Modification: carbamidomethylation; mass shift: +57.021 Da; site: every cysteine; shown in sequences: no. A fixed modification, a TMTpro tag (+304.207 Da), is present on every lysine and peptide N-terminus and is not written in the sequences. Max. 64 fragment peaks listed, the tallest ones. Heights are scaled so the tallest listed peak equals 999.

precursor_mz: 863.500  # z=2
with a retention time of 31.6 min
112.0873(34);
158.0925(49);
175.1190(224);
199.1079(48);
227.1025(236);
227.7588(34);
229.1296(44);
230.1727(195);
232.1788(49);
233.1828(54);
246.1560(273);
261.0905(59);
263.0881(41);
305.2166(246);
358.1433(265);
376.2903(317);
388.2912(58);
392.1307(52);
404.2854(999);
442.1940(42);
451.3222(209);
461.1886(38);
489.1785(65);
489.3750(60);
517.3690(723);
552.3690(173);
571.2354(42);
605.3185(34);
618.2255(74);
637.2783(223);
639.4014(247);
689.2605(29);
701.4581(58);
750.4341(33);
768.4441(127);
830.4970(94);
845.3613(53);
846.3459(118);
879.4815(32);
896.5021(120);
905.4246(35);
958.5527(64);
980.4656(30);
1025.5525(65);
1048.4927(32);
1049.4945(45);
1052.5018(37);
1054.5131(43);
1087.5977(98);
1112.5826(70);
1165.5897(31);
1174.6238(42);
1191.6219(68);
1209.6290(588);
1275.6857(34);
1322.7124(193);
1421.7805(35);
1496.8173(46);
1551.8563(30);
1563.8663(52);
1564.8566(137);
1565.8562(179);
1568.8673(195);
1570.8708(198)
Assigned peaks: 451.3222 is y1 | 552.3690 is y2 | 639.4014 is y3 | 768.4441 is y4 | 896.5021 is y5 | 1025.5525 is y6 | 1112.5826 is y7 | 1209.6290 is y8 | 605.3185 is y8^2 | 1322.7124 is y9 | 404.2854 is b1 | 517.3690 is b2 | 701.4581 is b4 | 830.4970 is b5 | 958.5527 is b6 | 1087.5977 is b7 | 1174.6238 is b8 | 1275.6857 is b9 | 750.4341 is y4-H2O | 879.4815 is y5-NH3 | 1191.6219 is y8-H2O | 376.2903 is a1 | 489.3750 is a2 | 442.1940 is internal PSEQ | 571.2354 is internal PSEQE | 305.2166 is cleaved tag
Peptide: VLPSEQESTK, 99%
Formula: C63[13C]14H130N14[15N]4O25; Bonds covered: 9 of 9; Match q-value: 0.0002; Protein: Remodeling and spacing factor 1 (RSF1, Q96T23); Position in protein: 1329-1338

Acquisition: The analysed material came from Homo sapiens. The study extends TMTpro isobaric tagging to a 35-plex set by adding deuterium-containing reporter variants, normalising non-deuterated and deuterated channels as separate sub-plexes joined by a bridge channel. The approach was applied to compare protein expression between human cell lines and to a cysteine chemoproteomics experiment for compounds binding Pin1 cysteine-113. Recorded for this sample: material: cells. The protease used was trypsin. Ion dissociation was performed by HCD.